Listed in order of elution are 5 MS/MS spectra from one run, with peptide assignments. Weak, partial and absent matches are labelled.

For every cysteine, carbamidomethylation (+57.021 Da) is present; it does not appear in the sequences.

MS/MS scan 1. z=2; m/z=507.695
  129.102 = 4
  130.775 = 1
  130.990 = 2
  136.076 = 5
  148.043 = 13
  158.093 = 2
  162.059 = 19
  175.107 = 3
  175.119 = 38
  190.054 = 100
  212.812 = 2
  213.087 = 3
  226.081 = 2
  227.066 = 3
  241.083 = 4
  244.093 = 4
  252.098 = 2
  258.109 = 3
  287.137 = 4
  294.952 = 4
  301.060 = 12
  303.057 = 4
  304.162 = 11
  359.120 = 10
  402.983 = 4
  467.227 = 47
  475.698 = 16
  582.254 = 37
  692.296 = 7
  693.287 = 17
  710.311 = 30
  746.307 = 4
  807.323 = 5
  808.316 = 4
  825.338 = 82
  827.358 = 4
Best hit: [+42.0106]-M[+15.9949]DQDYER
Est. probability: 0.99
Annotated peaks:
175.119	y(1)
304.162	y(2)
467.227	y(3)
582.254	y(4)
710.311	y(5)
825.338	y(6)
190.054	b(1)
158.093	y(1)-NH3
287.137	y(2)-NH3
692.296	y(5)-H2O
693.287	y(5)-NH3
807.323	y(6)-H2O
808.316	y(6)-NH3
241.083	b(2)-CH4SO
162.059	a(1)
475.698	prec-CH4SO(2+)
244.093	internal-DQ
359.120	internal-DQD
136.076	imm. Y

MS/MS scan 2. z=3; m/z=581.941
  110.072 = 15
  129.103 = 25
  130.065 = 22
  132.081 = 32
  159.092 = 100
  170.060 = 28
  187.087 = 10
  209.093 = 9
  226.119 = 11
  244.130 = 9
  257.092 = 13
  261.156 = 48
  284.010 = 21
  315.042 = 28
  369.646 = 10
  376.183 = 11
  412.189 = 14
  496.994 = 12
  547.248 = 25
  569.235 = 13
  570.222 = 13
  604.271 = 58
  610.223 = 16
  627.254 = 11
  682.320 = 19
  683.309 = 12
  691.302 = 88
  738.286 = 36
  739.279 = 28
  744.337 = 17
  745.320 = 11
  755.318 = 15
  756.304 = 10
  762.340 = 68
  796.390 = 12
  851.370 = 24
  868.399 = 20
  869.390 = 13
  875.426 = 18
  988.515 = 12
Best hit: WSTDHQLLASGGNDNK via the M+1 peak
Est. probability: 0.90
Annotated peaks:
261.156	y(2)
376.183	y(3)
547.248	y(5)
604.271	y(6)
691.302	y(7)
762.340	y(8)
875.426	y(9)
988.515	y(10)
627.254	b(5)
755.318	b(6)
868.399	b(7)
129.103	y(1)-H2O
244.130	y(2)-NH3
745.320	y(8)-NH3
738.286	b(6)-NH3
369.646	b(6)-NH3(2+)
851.370	b(7)-NH3
110.072	imm. H
159.092	imm. W

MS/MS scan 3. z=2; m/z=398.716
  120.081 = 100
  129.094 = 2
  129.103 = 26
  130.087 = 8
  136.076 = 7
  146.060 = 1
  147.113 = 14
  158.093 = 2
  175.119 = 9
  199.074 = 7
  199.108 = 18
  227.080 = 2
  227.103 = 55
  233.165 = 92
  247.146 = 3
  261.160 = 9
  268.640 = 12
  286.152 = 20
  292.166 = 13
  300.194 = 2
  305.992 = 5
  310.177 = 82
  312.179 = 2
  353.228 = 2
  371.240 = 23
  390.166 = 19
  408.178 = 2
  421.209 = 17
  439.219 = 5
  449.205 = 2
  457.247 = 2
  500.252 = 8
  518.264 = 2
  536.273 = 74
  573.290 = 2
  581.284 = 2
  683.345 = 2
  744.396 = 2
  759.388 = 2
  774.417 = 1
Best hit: LFPEYK
Est. probability: 0.50
Could also be: IFPEYK (0.50)
The I/L forms fit the peaks equally well.
Annotated peaks (top candidate):
147.113	y(1)
310.177	y(2)
439.219	y(3)
536.273	y(4)
268.640	y(4)(2+)
683.345	y(5)
261.160	b(2)
129.103	y(1)-H2O
130.087	y(1)-NH3
292.166	y(2)-H2O
421.209	y(3)-H2O
518.264	y(4)-H2O
233.165	a(2)
199.108	internal-PE-CO
227.103	internal-PE
390.166	internal-PEY
120.081	imm. F
136.076	imm. Y

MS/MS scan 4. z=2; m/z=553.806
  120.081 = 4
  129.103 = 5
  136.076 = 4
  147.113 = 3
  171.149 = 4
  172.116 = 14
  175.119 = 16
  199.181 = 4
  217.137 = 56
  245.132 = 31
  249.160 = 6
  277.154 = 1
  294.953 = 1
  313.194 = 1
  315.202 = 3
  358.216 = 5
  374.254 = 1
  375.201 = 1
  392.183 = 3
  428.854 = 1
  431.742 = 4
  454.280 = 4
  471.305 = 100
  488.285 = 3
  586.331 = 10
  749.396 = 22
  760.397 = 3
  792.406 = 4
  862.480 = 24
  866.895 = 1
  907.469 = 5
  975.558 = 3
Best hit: MLIYDPAKR
Est. probability: 0.99
Annotated peaks:
175.119	y(1)
374.254	y(3)
471.305	y(4)
586.331	y(5)
749.396	y(6)
375.201	y(6)(2+)
862.480	y(7)
431.742	y(7)(2+)
975.558	y(8)
488.285	y(8)(2+)
245.132	b(2)
358.216	b(3)
454.280	y(4)-NH3
217.137	a(2)
249.160	internal-IY-CO
277.154	internal-IY
392.183	internal-IYD
136.076	imm. Y

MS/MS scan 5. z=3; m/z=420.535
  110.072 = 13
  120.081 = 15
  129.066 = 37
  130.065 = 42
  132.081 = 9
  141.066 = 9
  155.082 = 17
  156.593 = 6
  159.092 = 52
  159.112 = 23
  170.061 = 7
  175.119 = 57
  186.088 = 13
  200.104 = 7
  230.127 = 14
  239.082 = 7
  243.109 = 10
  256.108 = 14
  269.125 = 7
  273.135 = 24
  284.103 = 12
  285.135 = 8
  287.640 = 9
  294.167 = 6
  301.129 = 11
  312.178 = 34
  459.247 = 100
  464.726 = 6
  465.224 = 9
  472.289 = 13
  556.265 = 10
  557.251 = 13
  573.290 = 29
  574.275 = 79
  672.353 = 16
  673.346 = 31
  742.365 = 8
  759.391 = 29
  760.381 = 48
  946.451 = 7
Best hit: AGANWSVN[+0.9840]FHR
Est. probability: 0.99
Annotated peaks:
175.119	y(1)
312.178	y(2)
156.593	y(2)(2+)
459.247	y(3)
230.127	y(3)(2+)
574.275	y(4)
287.640	y(4)(2+)
673.346	y(5)
760.381	y(6)
946.451	y(7)
129.066	b(2)
200.104	b(3)
294.167	y(2)-H2O
556.265	y(4)-H2O
557.251	y(4)-NH3
742.365	y(6)-H2O
464.726	y(7)-H2O(2+)
186.088	internal-AN
243.109	internal-GAN
273.135	internal-NW-CO
285.135	internal-FH
301.129	internal-NW
110.072	imm. H
120.081	imm. F
159.092	imm. W

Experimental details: Sample: Homo sapiens. Digestion of the proteins employed trypsin. Precursor fragmentation: HCD.